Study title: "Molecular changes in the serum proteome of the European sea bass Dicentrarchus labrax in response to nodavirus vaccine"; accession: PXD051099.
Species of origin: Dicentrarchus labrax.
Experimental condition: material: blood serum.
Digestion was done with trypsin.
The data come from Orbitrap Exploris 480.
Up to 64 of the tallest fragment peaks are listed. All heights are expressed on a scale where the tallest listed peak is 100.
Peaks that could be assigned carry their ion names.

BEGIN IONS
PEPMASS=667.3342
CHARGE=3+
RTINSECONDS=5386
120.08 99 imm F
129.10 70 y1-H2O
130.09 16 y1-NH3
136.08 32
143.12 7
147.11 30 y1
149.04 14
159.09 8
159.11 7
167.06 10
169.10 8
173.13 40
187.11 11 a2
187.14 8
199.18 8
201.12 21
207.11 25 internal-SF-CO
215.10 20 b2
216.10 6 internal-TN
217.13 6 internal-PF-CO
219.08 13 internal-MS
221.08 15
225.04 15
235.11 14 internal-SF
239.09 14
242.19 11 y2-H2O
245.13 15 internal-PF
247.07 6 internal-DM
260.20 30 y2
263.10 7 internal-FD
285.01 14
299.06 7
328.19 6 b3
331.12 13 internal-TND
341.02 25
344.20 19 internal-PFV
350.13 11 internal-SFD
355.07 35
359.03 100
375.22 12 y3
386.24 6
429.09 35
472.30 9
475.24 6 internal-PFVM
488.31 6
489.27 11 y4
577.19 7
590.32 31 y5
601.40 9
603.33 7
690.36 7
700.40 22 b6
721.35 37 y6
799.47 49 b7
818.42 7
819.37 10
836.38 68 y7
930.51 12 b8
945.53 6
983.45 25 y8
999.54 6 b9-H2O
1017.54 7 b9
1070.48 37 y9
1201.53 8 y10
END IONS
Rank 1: VDIKPFVMSFDMTNDLK - secure, 99%
Elemental formula: C90H142N20O27S2
Monoisotopic mass: 1998.9795 Da
Bond coverage: 13 of 16
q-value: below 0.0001
Protein: Apolipoprotein Ba (apoba, A0A8C4DSJ0)
Protein's organism: Dicentrarchus labrax
Precursor neutral mass: 1998.981 Da
Order not shown by the fragments: V1-D2, K4-F6